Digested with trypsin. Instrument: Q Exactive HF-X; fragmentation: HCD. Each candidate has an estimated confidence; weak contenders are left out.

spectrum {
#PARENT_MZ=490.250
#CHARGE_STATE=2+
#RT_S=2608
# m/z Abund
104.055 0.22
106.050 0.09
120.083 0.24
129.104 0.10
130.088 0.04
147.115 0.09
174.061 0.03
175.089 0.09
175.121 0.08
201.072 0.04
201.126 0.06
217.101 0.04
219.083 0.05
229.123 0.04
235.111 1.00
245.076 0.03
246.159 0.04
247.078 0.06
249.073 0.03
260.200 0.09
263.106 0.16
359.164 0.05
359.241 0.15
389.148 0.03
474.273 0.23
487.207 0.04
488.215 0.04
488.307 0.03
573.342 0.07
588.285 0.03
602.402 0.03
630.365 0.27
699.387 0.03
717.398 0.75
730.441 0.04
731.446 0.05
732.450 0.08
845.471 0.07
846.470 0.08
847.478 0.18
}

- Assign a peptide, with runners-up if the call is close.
  DFSGVDIAR
P(correct): 0.90
Alternatives: n/a

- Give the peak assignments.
  175.121 y1, 246.159 y2, 359.241 y3, 474.273 y4, 573.342 y5, 630.365 y6, 717.398 y7, 263.106 b2, 699.387 y7-H2O, 389.148 b4-H2O, 488.215 b5-H2O, 235.111 a2, 201.126 int. DI-CO, 229.123 int. DI, 120.083 F immonium

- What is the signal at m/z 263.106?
  Peak m/z 263.106 -> b2: the first 2 residues (DF), charge 1+.

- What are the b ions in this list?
  b2.

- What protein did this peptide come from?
  bis(5'-nucleosyl)-tetraphosphatase (symmetrical) (yqeK, A0AB35FY32, Leuconostoc gelidum), residues 141 to 149; it is shared, with other genes numbering 1.

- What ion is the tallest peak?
  It is a2 at m/z 235.111: the first 2 residues (DF), charge 1+, minus CO.